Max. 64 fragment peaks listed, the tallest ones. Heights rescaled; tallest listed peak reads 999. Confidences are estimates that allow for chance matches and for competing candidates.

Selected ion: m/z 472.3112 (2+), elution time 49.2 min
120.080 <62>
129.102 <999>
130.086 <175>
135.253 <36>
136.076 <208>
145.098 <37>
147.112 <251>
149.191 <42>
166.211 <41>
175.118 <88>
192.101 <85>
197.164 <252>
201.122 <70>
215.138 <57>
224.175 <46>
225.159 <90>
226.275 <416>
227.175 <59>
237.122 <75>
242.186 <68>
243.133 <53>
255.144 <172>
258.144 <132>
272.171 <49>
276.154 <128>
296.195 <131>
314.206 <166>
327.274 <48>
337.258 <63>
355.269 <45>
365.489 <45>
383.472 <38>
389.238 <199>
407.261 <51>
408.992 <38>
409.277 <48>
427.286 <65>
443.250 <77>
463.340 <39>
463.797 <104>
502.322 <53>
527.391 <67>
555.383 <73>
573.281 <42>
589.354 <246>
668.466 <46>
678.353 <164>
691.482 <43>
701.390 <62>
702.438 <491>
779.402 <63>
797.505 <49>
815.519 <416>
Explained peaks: 129.102 is y1-H2O | 702.438 is y6 | 815.519 is y7 | 147.112 is y1 | 589.354 is y5 | 389.238 is y3 | 130.086 is y1-NH3 | 314.206 is int. LIS | 258.144 is y2-H2O | 296.195 is int. LIS-H2O | 276.154 is y2 | 463.797 is precursor-NH3++ | 225.159 is b2-NH3 | 443.250 is int. SILE | 555.383 is b5 | 201.122 is int. IS | 242.186 is b2 | 527.391 is a5 | 427.286 is int. LISI | 337.258 is b3-H2O | 227.175 is int. LI | 215.138 is int. LE-CO | 502.322 is y4 | 243.133 is int. LE | 797.505 is b7 | 327.274 is a3 | 224.175 is b2-H2O | 668.466 is b6 | 355.269 is b3
Interpretation: KLISILEK
Confidence in the match: 0.95
PTMs: none | Molecular formula: C44H82N10O12 | Mass error: -3.7 ppm | Bonds covered: 7 of 7 | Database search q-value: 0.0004 | Neutral mass: 942.608 Da | Order not fixed by the main ion series: none

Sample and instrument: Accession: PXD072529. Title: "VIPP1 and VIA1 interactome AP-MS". Species in the dataset: Synechocystis sp. PCC 6803 and Chlamydomonas reinhardtii. Sample conditions: extract: co-immunoprecipitation eluate, in-gel trypsin digest. The protein sample was treated with trypsin for digestion. Spectra were acquired by HCD fragmentation.